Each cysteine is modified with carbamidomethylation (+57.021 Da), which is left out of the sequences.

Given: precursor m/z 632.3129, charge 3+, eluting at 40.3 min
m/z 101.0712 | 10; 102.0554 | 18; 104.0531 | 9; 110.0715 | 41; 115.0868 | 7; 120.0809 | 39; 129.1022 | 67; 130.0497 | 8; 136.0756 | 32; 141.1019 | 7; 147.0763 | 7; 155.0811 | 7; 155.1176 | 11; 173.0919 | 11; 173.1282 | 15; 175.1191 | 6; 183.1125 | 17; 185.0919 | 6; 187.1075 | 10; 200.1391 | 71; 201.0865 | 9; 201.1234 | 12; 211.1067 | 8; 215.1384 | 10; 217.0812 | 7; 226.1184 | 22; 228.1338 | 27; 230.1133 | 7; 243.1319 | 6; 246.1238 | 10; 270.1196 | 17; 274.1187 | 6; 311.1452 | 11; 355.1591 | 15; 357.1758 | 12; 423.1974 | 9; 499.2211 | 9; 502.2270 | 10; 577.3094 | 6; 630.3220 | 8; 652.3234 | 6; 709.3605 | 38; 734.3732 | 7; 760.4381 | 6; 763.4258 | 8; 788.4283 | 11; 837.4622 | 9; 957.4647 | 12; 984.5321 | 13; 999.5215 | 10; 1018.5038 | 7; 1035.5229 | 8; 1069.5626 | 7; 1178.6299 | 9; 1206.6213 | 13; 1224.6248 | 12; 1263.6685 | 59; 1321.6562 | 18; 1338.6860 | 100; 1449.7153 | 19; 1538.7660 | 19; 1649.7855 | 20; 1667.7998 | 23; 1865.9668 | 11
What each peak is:
- 270.1196: y2 +HN
- 499.2211: y5 +GTA
- 709.3605: y7 +PI
- 837.4622: y8 +K
- 984.5321: y9 +F
- 1338.6860: y12 +PQE
- 734.3732: y13++ +E
- 1538.7660: y14 +A
- 1667.7998: y15 +E
- 228.1338: b2 +NL
- 357.1758: b3 +E
- 1224.6248: y11-NH3
- 1321.6562: y12-NH3
- 1449.7153: y13-H2O
- 1649.7855: y15-H2O
- 211.1067: b2-NH3
- 200.1391: a2
- 155.0811: int. TA-H2O
- 173.0919: int. TA
- 201.0865: int. EA
- 215.1384: int. LE-CO
- 226.1184: int. PQ
- 230.1133: int. GTA
- 243.1319: int. LE
- 355.1591: int. EPQ
- 502.2270: int. PQEF
- 577.3094: int. PIGTAH
- 630.3220: int. PQEFK
- 101.0712: imm Q
- 102.0554: imm E
- 110.0715: imm H
- 120.0809: imm F
Peptide matches: {"NLEAEPQEFKPIGTAHN": "99%"}
Modified residues: none | Molecular formula: C83H127N23O28 | Calculated mass: 1893.9221 Da | Explained intensity: 60% | Organism: Mus musculus

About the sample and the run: The analysed material came from Mus musculus. Note that the peptides were measured with no protease digestion. The instrument was Q Exactive.